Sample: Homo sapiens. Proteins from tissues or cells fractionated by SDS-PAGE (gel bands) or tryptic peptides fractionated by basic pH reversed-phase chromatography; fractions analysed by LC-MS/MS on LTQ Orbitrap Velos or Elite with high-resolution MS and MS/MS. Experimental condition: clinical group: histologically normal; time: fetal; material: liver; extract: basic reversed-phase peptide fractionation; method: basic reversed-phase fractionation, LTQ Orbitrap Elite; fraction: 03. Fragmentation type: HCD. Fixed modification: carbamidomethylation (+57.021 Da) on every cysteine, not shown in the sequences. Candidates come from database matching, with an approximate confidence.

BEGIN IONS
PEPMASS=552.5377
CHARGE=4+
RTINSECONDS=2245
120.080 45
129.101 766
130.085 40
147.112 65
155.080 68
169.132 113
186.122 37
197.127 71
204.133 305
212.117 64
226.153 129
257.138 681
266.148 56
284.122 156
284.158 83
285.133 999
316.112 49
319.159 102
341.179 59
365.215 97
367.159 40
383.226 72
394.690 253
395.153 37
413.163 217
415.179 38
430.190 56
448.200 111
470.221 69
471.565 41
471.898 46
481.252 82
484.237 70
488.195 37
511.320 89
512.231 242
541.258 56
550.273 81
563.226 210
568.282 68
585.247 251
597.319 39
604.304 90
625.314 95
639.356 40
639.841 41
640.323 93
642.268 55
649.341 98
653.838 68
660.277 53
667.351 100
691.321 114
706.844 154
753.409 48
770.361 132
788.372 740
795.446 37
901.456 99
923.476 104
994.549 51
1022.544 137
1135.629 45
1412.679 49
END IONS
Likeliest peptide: HFPVSVKPGEEVIPKDEN[Deamidated]GK - almost certain, 99%
Monoisotopic mass: 2206.1270 Da | Error: -2.4 ppm | Neutral mass: 2206.122 Da | Residues whose order the peaks leave open: H1-F2, P3-V4, P8-E11
Peak labels: y1 = 147.112, y2 = 204.133, y3 = 319.159, y4 = 448.200, y5 = 563.226, y6 = 691.321, y7 = 788.372, y7^2 = 394.690, y8 = 901.456, y13 = 1412.679, y13^2 = 706.844, y13^3 = 471.565, b2 = 285.133, b4 = 481.252, b5 = 568.282, b6 = 667.351, b7 = 795.446, b11^2 = 604.304, b12^2 = 653.838, y1-H2O = 129.101, y1-NH3 = 130.085, y2-H2O = 186.122, y4-H2O = 430.190, y7-H2O = 770.361, b5-H2O = 550.273, b6-H2O = 649.341, a2 = 257.138, a6 = 639.356, internal PG = 155.080, internal PV-CO = 169.132, internal PV = 197.127, internal KP = 226.153, internal PVS-H2O = 266.148, internal PGE = 284.122, internal PVS = 284.158, internal GEE = 316.112, internal PKD = 341.179, internal PVSV = 383.226, internal PGEE = 413.163, internal GEEV = 415.179, internal PKDE = 470.221, internal KDEN[Deamidated] = 488.195, internal PVSVK = 511.320, internal PGEEV = 512.231, internal PKDEN[Deamidated] = 585.247, internal PGEEVI = 625.314, internal PKDEN[Deamidated]G = 642.268, imm(F) = 120.080, y13^3 iso1 = 471.898